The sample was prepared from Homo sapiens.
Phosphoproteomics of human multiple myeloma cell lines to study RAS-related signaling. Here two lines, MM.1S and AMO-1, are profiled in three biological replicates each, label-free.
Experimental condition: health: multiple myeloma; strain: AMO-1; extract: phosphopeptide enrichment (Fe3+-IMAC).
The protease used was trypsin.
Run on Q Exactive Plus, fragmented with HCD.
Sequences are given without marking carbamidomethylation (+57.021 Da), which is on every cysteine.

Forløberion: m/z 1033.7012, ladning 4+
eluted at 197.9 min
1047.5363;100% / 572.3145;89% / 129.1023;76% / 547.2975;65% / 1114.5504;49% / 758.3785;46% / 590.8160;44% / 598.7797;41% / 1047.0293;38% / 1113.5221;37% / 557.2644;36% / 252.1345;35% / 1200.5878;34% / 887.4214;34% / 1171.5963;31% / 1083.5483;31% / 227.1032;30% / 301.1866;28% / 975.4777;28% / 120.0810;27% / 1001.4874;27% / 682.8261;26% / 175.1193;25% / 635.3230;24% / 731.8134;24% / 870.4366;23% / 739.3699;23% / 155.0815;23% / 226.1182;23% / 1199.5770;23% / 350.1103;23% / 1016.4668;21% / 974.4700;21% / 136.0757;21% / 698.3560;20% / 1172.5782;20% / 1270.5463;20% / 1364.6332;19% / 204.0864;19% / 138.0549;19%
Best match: RYVEPPEMIGPM[Oxidation]LPEQFS[Phospho]DEVEPAT[Phospho]PEEGEPATQR
Reliability: fairly high
Competing matches: none close
Calculated mass: 4130.7568 Da
Error: +4.6 ppm
Backbone bonds with an ion: 9 of 34
Organism: Homo sapiens
Measured neutral mass: 4130.776 Da
Order not shown by the fragments: R1-G10, M12-E22, P23-T25, G29-E30, P31-Q34
Assignments: y1 +R at 175.12, y5 at 572.31, y7 +GE at 758.38, y8 +E at 887.42, y9 +E at 1016.47, y10 +P at 1113.52, y10++ at 557.26, y13++ +PAT[Phospho] at 731.81, b10 at 1172.58, b11++ +P at 635.32, y11-H3PO4++ at 598.78, y13-H3PO4 at 1364.63, y13-H3PO4++ at 682.83, int PAT[Phospho] at 350.11, immonium F at 120.08, immonium Y at 136.08